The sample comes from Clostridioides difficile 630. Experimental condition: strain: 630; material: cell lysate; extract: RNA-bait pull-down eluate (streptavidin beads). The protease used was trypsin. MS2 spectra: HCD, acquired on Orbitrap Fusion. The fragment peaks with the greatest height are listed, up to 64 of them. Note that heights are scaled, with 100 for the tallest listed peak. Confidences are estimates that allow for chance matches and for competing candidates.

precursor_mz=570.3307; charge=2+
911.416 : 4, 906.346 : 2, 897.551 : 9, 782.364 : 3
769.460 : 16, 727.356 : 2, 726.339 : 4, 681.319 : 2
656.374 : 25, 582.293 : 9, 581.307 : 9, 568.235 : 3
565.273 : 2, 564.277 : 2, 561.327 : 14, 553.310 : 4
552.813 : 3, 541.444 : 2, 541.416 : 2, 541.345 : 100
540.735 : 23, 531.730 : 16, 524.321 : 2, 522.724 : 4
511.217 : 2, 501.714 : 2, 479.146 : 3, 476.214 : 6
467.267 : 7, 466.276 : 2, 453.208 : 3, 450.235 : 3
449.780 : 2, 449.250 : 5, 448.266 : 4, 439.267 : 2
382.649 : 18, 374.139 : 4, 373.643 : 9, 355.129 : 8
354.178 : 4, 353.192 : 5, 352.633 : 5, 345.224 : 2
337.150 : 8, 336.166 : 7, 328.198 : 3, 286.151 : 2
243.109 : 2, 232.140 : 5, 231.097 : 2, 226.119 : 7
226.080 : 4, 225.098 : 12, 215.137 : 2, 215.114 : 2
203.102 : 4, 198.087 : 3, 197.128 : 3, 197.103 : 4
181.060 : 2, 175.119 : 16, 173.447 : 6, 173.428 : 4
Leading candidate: QNKIDPVIGR (prob. 99%)
Monoisotopic mass: 1138.6459 Da | Precursor error: +0.9 ppm | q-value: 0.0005 | Measured neutral mass: 1138.647 Da | Order not shown by the fragments: Q1-N2, P6-V7
Labelled peaks:
911.416 : 4 "unknown", 906.346 : 2 "unknown", 897.551 : 9 "y8", 782.364 : 3 "unknown"
769.460 : 16 "y7", 727.356 : 2 "unknown", 726.339 : 4 "unknown", 681.319 : 2 "unknown"
656.374 : 25 "y6", 582.293 : 9 "b5-17", 581.307 : 9 "b5-18", 568.235 : 3 "unknown"
565.273 : 2 "unknown", 564.277 : 2 "unknown", 561.327 : 14 "parent-18^2+", 553.310 : 4 "unknown"
552.813 : 3 "unknown", 541.444 : 2 "unknown", 541.416 : 2 "unknown", 541.345 : 100 "y5"
540.735 : 23 "unknown", 531.730 : 16 "unknown", 524.321 : 2 "y5-17", 522.724 : 4 "unknown"
511.217 : 2 "unknown", 501.714 : 2 "unknown", 479.146 : 3 "unknown", 476.214 : 6 "unknown"
467.267 : 7 "unknown", 466.276 : 2 "b4-18", 453.208 : 3 "unknown", 450.235 : 3 "unknown"
449.780 : 2 "unknown", 449.250 : 5 "unknown", 448.266 : 4 "unknown", 439.267 : 2 "unknown"
382.649 : 18 "unknown", 374.139 : 4 "unknown", 373.643 : 9 "unknown", 355.129 : 8 "unknown"
354.178 : 4 "b3-17", 353.192 : 5 "b3-18", 352.633 : 5 "unknown", 345.224 : 2 "y3"
337.150 : 8 "unknown", 336.166 : 7 "unknown", 328.198 : 3 "y3-17", 286.151 : 2 "unknown"
243.109 : 2 "b2", 232.140 : 5 "y2", 231.097 : 2 "unknown", 226.119 : 7 "unknown"
226.080 : 4 "b2-17", 225.098 : 12 "b2-18", 215.137 : 2 "unknown", 215.114 : 2 "a2"
203.102 : 4 "unknown", 198.087 : 3 "unknown", 197.128 : 3 "internal PV", 197.103 : 4 "unknown"
181.060 : 2 "unknown", 175.119 : 16 "y1", 173.447 : 6 "unknown", 173.428 : 4 "unknown"
Probably mixed in: TEETLDYDR, charge 2, m/z 571.25; its peaks: 231.10 b2, 453.21 y3, 568.24 y4, 681.32 y5, 782.36 y6, 911.42 y7